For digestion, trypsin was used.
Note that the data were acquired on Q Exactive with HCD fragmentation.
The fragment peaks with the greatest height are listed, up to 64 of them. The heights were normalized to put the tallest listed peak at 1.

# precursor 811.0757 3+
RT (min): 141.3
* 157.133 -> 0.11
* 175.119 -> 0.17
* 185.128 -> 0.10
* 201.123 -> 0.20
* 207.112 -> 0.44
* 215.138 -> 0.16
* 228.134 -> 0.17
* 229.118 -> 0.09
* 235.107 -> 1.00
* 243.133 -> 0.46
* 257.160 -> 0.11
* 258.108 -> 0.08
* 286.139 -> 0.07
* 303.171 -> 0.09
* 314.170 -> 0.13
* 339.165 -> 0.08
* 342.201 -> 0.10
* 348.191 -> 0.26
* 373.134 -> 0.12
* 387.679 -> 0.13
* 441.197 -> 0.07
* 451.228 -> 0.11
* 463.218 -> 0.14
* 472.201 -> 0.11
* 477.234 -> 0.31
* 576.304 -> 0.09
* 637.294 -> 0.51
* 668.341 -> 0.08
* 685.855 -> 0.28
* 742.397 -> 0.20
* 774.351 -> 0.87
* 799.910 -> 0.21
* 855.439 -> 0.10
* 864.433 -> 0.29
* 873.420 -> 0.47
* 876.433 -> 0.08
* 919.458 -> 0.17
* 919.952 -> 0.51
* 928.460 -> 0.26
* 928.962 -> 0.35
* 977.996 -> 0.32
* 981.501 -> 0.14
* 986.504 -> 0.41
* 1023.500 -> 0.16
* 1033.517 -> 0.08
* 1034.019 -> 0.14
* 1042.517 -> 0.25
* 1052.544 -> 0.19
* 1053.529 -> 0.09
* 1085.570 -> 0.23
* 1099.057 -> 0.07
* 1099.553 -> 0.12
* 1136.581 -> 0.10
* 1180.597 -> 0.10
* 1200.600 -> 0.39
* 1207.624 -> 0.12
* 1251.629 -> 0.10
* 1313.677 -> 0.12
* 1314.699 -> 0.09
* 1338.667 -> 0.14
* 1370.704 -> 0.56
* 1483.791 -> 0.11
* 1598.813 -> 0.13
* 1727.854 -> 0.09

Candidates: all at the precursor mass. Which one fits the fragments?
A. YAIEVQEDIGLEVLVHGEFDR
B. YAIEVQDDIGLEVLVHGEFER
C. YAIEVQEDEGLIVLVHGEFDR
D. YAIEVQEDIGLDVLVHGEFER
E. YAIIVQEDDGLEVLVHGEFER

Answer: D

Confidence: 99%
Fragment ions: y1 (175.119), y3 (451.228), y5 (637.294), y6 (774.351), y6²⁺ (387.679), y7 (873.420), y8 (986.504), y9 (1085.570), y10 (1200.600), y11 (1313.677), y12 (1370.704), y12²⁺ (685.855), y13 (1483.791), y13²⁺ (742.397), y14 (1598.813), y14²⁺ (799.910), y15 (1727.854), y15²⁺ (864.433), y16²⁺ (928.460), y17²⁺ (977.996), y18²⁺ (1042.517), y19²⁺ (1099.057), b2 (235.107), b3 (348.191), b4 (477.234), b5 (576.304), y16-H2O²⁺ (919.458), y16-NH3²⁺ (919.952), y18-H2O²⁺ (1033.517), a2 (207.112), internal-AI-CO (157.133), internal-AI (185.128), internal-EV-CO (201.123), internal-IE-CO (215.138), internal-VQ (228.134), internal-EV (229.118), internal-IE (243.133), internal-QE (258.108), internal-DIG (286.139), internal-AIE (314.170), internal-IEV (342.201), internal-QED (373.134), internal-VQED (472.201), y16²⁺ iso1 (928.962), y18-H2O²⁺ iso1 (1034.019), y19²⁺ iso1 (1099.553)